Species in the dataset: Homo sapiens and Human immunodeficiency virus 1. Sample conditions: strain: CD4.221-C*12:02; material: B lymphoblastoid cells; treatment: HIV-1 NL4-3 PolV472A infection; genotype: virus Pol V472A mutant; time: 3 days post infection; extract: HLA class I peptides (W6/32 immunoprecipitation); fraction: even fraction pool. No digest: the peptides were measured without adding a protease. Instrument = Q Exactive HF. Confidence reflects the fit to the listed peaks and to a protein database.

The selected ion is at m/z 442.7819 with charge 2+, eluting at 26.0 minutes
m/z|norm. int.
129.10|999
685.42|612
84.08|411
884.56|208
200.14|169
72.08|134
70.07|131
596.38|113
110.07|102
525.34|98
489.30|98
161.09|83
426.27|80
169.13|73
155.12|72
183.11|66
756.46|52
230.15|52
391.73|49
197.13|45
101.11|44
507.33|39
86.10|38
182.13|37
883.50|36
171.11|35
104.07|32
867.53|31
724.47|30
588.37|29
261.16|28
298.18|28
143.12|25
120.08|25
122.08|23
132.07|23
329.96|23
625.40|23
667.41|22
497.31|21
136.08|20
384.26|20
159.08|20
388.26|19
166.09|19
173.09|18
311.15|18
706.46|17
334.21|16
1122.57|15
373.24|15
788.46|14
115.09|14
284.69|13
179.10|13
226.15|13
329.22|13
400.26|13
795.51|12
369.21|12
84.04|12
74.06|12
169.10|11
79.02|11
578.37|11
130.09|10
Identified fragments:
161.09  y2 +AA
388.26  y4 +KV
489.30  y5 +T
588.37  y6 +V
685.42  y7 +P
756.46  y8 +A
200.14  b2 +KA
497.31  b5 +PVT
625.40  b6 +K
724.47  b7 +V
795.51  b8 +A
667.41  y7-H2O
334.21  y7-H2O++
182.13  b2-H2O
183.11  b2-NH3
706.46  b7-H2O
101.11  a1
884.56  p
298.18  int(PVT)
329.22  int(VTK)
369.21  int(APVT)
400.26  int(TKVA)
426.27  int(PVTK)
525.34  int(PVTKV)
596.38  int(PVTKVA)
70.07  Imm-P
72.08  Imm-V
74.06  Imm-T
84.08  Imm-K-NH3
Candidate sequences:
1) KAPVTKVAA (prob. 99%)
Modifications: none
Formula: C40H73N11O11
Calculated monoisotopic mass: 883.5491 Da
Bonds covered: 8 of 8
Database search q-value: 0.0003
Organism: Homo sapiens
Stretches of unproven order: none